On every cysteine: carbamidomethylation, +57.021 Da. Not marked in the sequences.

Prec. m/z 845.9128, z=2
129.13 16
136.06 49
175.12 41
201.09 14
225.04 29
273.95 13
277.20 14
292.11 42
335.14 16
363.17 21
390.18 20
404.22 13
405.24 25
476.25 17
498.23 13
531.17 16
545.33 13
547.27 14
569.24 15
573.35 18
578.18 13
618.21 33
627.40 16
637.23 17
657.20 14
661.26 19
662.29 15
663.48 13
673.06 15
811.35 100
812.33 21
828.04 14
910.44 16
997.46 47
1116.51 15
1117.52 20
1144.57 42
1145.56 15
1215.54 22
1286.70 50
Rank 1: AGYIAAFSVPSEHGER
Probability: 0.99
Lower-ranked matches: -
Modified residues: none | Chemical formula: C75H111N21O24 | Calculated monoisotopic mass: 1689.8111 Da | Mass error: -0.0 ppm | Bond coverage: 11 of 15 | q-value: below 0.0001
Peak labels:
175.12 y1+
498.23 y4+
627.40 y5+
811.35 y7+
910.44 y8+
997.46 y9+
1144.57 y10+
1215.54 y11+
1286.70 y12+
129.13 b2+
292.11 b3+
405.24 b4+
476.25 b5+
547.27 b6+
136.06 Y immonium
812.33 y7+ iso1
1145.56 y10+ iso1

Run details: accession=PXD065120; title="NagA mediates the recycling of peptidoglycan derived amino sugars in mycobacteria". Sample origin: Mycolicibacterium smegmatis. Experimental condition: material: whole cells; medium: Middlebrook 7H9; time: mid-exponential phase (OD600 0.8); genotype: nagA deletion mutant. Protease used: trypsin. Measured on Orbitrap Fusion. Fragment m/z values are accurate only to about 0.5.